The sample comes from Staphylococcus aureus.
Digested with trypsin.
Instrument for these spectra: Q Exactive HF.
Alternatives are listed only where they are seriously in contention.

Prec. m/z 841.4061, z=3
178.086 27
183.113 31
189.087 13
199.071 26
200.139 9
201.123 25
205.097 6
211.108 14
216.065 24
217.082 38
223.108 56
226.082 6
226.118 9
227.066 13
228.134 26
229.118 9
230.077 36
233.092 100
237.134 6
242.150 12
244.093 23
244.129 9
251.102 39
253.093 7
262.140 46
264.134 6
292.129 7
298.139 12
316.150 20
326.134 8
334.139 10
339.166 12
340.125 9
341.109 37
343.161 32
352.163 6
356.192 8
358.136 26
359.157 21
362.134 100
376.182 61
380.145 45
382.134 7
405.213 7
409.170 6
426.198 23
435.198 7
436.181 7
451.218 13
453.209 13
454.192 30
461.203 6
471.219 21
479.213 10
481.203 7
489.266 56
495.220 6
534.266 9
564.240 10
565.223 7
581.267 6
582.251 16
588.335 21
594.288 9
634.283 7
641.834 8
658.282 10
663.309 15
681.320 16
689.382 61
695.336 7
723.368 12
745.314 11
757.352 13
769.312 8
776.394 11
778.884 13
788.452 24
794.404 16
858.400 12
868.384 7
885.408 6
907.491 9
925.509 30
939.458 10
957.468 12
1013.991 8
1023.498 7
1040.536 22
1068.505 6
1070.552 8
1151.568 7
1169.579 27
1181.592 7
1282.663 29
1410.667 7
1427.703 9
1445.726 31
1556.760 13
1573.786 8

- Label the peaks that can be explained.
  262.140 → y2
376.182 → y3
489.266 → y4
588.335 → y5
689.382 → y6
788.452 → y7
925.509 → y8
1040.536 → y9
1169.579 → y10
1282.663 → y11
641.834 → y11 2+
1445.726 → y12
723.368 → y12 2+
1573.786 → y13
251.102 → b2
380.145 → b3
479.213 → b4
244.129 → y2-H2O
359.157 → y3-NH3
907.491 → y8-H2O
1151.568 → y10-H2O
1427.703 → y12-H2O
1556.760 → y13-NH3
778.884 → y13-NH3 2+
1013.991 → y17-NH3 2+
233.092 → b2-H2O
362.134 → b3-H2O
461.203 → b4-H2O
223.108 → a2
451.218 → a4
183.113 → int(VT-H2O)
189.087 → int(SE-CO)
199.071 → int(SE-H2O)
200.139 → int(VQ-CO)
201.123 → int(VT)
211.108 → int(EV-H2O)
217.082 → int(SE)
228.134 → int(VQ)
229.118 → int(EV)
230.077 → int(DN)
237.134 → int(HV)
242.150 → int(LQ)
244.093 → int(QD)
253.093 → int(DH)
264.134 → int(QY-CO)
292.129 → int(QY)
298.139 → int(SEV-H2O)
316.150 → int(SEV)
343.161 → int(VQD)
352.163 → int(DHV)
356.192 → int(NLQ)
358.136 → int(QDN)
382.134 → int(EDH)
405.213 → int(LQY)
453.209 → int(DHVT)
471.219 → int(QDNL)
481.203 → int(EDHV)
495.220 → int(LEDH)

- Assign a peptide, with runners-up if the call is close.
  YSEVQDNLQYLEDHVTVINDK
Estimated probability: 0.99